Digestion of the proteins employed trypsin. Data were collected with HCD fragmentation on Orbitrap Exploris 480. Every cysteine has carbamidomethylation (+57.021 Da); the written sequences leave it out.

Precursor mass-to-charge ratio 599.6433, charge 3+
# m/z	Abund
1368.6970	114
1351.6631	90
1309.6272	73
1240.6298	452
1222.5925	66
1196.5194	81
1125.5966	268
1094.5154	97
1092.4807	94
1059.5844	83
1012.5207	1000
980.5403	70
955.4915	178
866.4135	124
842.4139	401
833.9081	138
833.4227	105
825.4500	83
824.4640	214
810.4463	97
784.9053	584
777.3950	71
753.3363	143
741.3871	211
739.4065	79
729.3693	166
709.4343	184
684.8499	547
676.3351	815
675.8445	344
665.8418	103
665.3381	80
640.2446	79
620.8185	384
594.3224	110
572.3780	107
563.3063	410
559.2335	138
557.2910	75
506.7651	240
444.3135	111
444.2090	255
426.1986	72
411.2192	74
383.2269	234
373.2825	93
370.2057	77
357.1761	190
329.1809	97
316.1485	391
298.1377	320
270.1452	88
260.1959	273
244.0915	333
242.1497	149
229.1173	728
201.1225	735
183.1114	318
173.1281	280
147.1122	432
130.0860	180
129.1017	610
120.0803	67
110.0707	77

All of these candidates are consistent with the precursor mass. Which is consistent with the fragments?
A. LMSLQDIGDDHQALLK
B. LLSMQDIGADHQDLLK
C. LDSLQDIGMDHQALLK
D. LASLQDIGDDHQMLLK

Which one? C, LDSLQDIGMDHQALLK. b and y ions matched to peaks: 8 for A, 5 for B, 22 for C and 4 for D.

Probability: 99%
Marked peaks: 110.0707: H immonium, 129.1017: y1-H2O, 130.0860: y1-NH3, 147.1122: y1, 201.1225: a2, 229.1173: b2, 242.1497: int LQ, 244.0915: int QD, 260.1959: y2, 298.1377: b3-H2O, 316.1485: b3, 329.1809: int SLQ, 357.1761: int LQD, 373.2825: y3, 411.2192: b4-H2O, 444.2090: int DSLQ, 444.3135: y4, 506.7651: y9(2+), 557.2910: b5, 563.3063: y10(2+), 572.3780: y5, 620.8185: y11(2+), 675.8445: y12-H2O(2+), 676.3351: y12-NH3(2+), 684.8499: y12(2+), 709.4343: y6, 741.3871: y13(2+), 784.9053: y14(2+), 824.4640: y7, 833.4227: y15-H2O(2+), 833.9081: y15-NH3(2+), 842.4139: b8, 955.4915: y8, 1012.5207: y9, 1125.5966: y10, 1240.6298: y11, 1351.6631: y12-NH3, 1368.6970: y12